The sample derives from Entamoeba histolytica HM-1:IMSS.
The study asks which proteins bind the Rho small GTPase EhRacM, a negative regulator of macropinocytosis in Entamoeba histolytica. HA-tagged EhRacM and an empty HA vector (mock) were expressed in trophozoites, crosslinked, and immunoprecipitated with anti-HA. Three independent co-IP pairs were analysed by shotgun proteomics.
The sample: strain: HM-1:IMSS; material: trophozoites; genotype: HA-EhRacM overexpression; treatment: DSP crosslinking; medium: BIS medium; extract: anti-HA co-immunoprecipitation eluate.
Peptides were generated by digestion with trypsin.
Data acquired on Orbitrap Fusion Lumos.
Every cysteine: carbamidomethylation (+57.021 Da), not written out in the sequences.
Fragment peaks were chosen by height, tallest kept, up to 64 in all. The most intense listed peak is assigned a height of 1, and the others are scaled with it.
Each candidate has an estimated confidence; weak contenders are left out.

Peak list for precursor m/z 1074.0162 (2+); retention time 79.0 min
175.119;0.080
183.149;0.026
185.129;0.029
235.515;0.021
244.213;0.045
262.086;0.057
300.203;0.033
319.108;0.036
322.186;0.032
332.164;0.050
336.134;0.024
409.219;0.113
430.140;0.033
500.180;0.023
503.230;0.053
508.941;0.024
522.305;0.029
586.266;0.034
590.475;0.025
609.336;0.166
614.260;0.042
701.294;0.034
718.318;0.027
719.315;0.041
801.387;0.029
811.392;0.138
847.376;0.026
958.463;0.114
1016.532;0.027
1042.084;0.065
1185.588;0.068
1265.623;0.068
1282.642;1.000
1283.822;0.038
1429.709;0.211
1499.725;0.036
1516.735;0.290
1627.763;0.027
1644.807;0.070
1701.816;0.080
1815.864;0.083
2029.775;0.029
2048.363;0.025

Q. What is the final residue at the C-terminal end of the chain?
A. Arginine, symbol R.

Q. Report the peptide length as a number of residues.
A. Residue count: 19.

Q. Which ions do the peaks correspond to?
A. 175.119 = y1; 322.186 = y2; 409.219 = y3; 522.305 = y4; 609.336 = y5; 811.392 = y7; 958.463 = y8; 1185.588 = y10; 1282.642 = y11; 1429.709 = y12; 1516.735 = y13; 1644.807 = y14; 1701.816 = y15; 1815.864 = y16; 185.129 = b2; 332.164 = b3; 503.230 = b5; 718.318 = b7; 1265.623 = y11-NH3; 1499.725 = y13-NH3; 1627.763 = y14-NH3; 614.260 = b6-NH3; 701.294 = b7-NH3; 801.387 = b8-CH4SO; 847.376 = b8-H2O; 262.086 = int M[Oxidation]N; 319.108 = int M[Oxidation]NG

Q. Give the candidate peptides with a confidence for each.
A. {"ALM[Oxidation]NGQSFPINFSDSISFR": 0.99}

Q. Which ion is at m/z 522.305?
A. The ion at m/z 522.305 is y4, corresponding to the last 4 residues (ISFR), charge 1+.

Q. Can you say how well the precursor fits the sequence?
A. The calculated value is m/z 1074.0149, and the resulting error is +1.2 ppm.

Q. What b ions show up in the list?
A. b2, b3, b5 and b7.